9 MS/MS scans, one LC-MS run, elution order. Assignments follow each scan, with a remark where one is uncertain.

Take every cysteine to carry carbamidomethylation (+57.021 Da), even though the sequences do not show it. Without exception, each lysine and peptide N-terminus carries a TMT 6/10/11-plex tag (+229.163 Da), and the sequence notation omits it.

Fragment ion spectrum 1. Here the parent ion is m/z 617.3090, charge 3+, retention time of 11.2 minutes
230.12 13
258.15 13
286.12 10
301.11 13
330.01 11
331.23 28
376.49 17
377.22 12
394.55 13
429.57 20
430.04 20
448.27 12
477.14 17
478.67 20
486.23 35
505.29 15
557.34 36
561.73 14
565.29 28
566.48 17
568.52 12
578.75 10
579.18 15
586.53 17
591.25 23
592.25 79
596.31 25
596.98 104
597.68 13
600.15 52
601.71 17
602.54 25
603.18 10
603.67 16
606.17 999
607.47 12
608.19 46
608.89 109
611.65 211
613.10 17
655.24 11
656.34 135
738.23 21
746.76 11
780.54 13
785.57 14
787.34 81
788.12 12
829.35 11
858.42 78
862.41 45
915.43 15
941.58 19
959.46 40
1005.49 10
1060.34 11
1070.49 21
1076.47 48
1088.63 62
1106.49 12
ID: unidentified

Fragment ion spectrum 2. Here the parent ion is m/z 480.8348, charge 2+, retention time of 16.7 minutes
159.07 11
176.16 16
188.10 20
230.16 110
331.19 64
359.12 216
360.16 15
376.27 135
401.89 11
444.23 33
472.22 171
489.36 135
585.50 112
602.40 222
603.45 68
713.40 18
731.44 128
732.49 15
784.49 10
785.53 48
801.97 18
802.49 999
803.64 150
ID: no confident match

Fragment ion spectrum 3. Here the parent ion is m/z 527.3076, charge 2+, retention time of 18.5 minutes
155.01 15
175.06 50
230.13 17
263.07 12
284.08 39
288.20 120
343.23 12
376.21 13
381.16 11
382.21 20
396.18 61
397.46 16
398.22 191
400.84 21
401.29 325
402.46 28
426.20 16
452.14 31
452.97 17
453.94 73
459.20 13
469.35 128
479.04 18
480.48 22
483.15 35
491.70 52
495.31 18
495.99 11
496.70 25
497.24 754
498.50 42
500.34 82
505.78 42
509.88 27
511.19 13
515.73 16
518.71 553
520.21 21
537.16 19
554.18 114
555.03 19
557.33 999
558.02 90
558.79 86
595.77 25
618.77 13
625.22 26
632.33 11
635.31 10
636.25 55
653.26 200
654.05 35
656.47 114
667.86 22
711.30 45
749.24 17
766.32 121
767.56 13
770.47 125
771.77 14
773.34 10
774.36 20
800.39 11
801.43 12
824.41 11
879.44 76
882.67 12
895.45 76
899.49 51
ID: GNDHLLR
Certainty: 60%
Next best: something else (prob. 40%)
Fragment assignments: 518.71 precursor-H2O(2+) | 401.29 y3 | 653.26 b4 or y5 | 766.32 b5 | 288.20 y2 | 879.44 b6 | 175.06 y1 | 402.46 y3 isotope

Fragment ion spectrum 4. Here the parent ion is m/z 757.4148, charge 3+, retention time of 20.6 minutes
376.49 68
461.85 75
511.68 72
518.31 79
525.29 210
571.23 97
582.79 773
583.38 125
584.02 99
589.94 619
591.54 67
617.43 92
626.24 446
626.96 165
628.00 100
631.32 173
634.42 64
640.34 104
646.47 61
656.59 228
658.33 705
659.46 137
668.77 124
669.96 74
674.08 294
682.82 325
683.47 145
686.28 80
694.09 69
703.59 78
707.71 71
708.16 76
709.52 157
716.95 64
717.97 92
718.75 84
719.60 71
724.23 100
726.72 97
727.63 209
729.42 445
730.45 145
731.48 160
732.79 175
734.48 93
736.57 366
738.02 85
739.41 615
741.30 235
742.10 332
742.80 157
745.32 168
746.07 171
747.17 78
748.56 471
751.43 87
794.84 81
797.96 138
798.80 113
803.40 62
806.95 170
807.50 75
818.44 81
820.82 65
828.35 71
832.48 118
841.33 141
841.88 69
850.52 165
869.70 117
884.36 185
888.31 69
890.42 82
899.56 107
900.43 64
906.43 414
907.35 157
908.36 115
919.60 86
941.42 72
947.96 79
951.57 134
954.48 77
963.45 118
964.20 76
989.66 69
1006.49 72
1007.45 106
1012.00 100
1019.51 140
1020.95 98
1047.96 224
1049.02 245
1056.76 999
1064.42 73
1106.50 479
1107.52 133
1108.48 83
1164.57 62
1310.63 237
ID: no reliable match

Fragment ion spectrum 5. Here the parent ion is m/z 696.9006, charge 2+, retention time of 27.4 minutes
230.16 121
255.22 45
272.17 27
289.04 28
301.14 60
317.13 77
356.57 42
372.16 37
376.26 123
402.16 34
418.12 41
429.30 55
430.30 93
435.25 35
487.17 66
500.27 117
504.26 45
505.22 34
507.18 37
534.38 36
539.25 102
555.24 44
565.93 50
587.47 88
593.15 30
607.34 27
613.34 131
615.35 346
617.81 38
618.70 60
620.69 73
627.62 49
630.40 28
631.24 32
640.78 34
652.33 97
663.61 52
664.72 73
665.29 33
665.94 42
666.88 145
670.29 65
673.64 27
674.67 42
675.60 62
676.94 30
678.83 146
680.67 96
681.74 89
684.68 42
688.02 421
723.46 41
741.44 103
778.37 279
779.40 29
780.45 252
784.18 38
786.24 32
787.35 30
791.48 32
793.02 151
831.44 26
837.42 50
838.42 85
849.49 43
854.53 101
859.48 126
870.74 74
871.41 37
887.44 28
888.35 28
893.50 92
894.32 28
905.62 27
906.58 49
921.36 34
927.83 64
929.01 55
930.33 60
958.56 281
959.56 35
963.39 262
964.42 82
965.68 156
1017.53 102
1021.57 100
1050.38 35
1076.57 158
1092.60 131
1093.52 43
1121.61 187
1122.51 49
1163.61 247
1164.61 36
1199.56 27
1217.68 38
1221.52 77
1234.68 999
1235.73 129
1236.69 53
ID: AAGASVFALSNR
Certainty: 60%
Next best: something else (prob. 40%)
Fragment assignments: 688.02 precursor-H2O(2+) | 1092.60 y11 | 376.26 y3 | 500.27 b4 | 1017.53 b9 | 1021.57 y10 | 893.50 y8 | 587.47 b5 | 301.14 b1 | 429.30 b3 | 1093.52 y11 isotope | 372.16 b2 | 289.04 y2 | 894.32 y8 isotope | 272.17 y2-NH3

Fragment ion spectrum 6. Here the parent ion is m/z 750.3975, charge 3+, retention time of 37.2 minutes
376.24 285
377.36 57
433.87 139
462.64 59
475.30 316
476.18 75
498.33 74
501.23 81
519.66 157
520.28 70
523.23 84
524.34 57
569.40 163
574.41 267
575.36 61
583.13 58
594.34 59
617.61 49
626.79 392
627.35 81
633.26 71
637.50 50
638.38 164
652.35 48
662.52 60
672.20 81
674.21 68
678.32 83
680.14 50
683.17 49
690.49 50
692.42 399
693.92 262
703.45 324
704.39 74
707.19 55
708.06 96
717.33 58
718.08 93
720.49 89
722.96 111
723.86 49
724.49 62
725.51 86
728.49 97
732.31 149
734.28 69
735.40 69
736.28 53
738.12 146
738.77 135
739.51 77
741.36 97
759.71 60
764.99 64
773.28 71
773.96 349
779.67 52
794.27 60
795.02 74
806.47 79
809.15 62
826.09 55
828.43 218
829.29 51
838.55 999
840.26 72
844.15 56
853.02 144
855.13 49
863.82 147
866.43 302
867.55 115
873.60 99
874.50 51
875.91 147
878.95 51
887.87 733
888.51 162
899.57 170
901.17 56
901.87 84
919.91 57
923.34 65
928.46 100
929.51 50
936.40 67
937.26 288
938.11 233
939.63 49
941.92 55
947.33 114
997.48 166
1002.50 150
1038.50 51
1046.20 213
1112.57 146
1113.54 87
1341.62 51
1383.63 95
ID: not identified

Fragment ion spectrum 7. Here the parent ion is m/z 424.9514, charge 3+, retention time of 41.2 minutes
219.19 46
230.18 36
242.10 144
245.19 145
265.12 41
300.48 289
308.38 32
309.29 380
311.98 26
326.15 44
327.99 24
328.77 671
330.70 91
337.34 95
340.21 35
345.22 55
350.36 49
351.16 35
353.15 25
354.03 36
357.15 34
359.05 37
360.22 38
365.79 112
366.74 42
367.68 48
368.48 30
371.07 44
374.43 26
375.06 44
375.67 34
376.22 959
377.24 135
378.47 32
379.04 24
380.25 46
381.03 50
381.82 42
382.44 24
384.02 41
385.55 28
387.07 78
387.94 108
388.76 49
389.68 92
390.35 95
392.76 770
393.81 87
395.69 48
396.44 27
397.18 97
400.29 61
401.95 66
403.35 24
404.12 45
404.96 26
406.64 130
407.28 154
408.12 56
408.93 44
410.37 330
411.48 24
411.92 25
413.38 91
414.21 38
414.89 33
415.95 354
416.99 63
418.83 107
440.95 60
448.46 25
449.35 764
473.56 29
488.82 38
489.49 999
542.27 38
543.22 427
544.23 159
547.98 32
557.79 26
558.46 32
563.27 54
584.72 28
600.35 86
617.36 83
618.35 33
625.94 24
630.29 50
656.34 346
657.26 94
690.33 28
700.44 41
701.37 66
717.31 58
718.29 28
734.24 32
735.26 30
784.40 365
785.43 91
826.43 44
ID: EALLQLK
Certainty: 65%
Next best: something else (prob. 35%)
Fragment assignments: 489.49 y2 | 376.22 y1 | 392.76 b5(2+) | 449.35 b6(2+) | 328.77 b4(2+) | 543.22 b3 | 309.29 y3(2+) | 784.40 b5 | 656.34 b4 | 544.23 b3 isotope | 245.19 y2(2+) | 377.24 y1 isotope | 365.79 y4(2+) | 657.26 b4 isotope | 785.43 b5 isotope | 600.35 y3-NH3 | 617.36 y3 | 618.35 y3 isotope

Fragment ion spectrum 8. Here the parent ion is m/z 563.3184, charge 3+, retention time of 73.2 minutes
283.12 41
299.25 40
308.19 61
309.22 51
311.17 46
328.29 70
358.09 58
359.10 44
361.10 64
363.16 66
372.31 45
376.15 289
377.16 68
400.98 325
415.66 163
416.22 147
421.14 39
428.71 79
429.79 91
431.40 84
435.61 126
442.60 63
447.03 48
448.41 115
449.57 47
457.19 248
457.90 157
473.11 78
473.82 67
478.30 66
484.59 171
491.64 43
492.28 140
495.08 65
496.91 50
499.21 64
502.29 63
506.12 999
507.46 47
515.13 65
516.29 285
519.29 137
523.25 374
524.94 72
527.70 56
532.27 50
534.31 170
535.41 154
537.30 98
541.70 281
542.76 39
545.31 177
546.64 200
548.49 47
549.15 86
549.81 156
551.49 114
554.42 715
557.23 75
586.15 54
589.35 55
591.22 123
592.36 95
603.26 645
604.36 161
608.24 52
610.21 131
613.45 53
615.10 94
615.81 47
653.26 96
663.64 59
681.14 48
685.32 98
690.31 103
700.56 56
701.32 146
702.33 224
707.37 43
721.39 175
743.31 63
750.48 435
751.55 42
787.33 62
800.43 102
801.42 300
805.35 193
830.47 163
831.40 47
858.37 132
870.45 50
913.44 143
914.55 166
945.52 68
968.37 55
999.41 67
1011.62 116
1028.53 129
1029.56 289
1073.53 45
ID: GQSLQDPFLNALR
Certainty: 90%
Next best: none found
Matched intensity: 8%
Fragment assignments: 415.66 y7(2+) | 830.47 y7 | 701.32 y12(2+) or b11(2+) | 858.37 b6 | 537.30 y9(2+) | 429.79 b6(2+) | 945.52 y8 | 502.29 b3 | 743.31 b5 | 831.40 y7 isotope | 1073.53 y9

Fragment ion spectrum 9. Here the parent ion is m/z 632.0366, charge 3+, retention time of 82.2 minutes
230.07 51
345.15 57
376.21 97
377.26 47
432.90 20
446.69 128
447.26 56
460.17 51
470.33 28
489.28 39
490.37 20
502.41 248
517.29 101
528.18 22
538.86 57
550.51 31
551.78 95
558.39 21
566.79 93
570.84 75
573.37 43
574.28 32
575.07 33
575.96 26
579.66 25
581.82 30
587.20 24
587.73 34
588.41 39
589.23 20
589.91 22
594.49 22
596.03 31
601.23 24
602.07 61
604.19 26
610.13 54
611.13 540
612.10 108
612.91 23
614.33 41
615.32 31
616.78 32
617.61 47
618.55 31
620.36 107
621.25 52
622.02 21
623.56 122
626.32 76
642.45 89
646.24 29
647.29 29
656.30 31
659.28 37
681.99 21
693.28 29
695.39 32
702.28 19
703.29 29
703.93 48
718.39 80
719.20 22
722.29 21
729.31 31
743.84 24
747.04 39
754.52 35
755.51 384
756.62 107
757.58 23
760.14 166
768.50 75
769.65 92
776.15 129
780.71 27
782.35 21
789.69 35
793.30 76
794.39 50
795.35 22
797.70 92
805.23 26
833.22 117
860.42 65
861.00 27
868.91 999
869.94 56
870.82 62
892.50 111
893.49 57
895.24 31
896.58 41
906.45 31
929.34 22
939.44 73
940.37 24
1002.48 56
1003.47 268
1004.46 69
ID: unidentified

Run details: The material is from Escherichia coli. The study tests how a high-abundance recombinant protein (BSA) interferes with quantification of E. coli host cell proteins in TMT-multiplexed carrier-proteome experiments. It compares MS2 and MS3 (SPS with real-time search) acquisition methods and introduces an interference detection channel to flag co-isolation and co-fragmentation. Experimental condition: strain: DH5-alpha; material: cell lysate digest; medium: LB broth. Digest: trypsin. Recorded with CID fragmentation (instrument: Orbitrap Fusion). Fragment masses are of low resolution, good to about 0.5 m/z.